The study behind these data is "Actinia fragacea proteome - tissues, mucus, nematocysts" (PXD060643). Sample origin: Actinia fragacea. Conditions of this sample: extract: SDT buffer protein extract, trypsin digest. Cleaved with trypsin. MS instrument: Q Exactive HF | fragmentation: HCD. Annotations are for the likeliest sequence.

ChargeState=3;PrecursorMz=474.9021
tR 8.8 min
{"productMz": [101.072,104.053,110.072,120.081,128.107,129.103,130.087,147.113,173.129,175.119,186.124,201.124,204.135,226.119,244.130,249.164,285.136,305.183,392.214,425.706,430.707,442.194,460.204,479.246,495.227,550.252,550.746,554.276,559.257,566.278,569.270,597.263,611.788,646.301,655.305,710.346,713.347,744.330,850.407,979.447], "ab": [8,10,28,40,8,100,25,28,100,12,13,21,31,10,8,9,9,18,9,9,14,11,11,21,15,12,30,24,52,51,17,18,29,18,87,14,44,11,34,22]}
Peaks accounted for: imm(H) (110.07), imm(F) (120.08), y1-H2O (129.10), y1-NH3 (130.09), y1 (147.11), a2 (173.13), y2-H2O (186.12), b2 (201.12), y2 (204.14), DK internal (244.13), HF internal (285.14), y3 (305.18), y4 (392.21), y8^2 (425.71), SDKE internal (460.20), y5 (479.25), y10^2 (554.28), y6 (566.28), y11^2 (611.79), y12-H2O^2 (646.30), y12^2 (655.31), b6 (710.35), y7 (713.35), y8 (850.41), y9 (979.45)
Candidate: LSDKEHFSSSTGK (near certain, 99%)
Modifications: none | Chemical formula: C60H95N17O23 | Matched intensity: 77% | From protein: Reticulocalbin-3 (LOC116295844, A0A6P8HWB0) | Position in protein: 34-46